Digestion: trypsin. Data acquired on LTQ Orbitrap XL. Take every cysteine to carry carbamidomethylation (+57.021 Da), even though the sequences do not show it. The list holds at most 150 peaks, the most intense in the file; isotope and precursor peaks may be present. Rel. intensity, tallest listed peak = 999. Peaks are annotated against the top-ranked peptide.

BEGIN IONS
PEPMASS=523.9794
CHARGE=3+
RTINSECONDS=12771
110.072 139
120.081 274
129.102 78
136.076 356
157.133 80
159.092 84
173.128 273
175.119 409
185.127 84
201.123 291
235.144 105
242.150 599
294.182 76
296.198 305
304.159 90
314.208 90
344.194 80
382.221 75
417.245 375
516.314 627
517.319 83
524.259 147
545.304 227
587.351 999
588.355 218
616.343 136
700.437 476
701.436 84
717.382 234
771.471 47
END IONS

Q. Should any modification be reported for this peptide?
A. No reportable modification.

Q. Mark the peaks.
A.
y1 +R	175.119
y2 +E	304.159
y3 +L	417.245
y4 +V	516.314
y5 +A	587.351
y5++	294.182
y6 +L	700.437
y7 +A	771.471
b2 +IS	201.123
b3 +L	314.208
b3-H2O	296.198
a2	173.128
internal-AL-CO	157.133
internal-AL	185.127
y4 iso1	517.319
y5 iso1	588.355
y6 iso1	701.436

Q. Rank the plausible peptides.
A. ISLLPSSTALAVLER, secure, 99%

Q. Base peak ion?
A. Peak at m/z 587.351, assigned y5: the last 5 residues (AVLER), charge 1+.

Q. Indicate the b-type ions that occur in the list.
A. b2 and b3.

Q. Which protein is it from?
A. ParA family protein (PP_4334, Q88EW8), residues 108 to 122.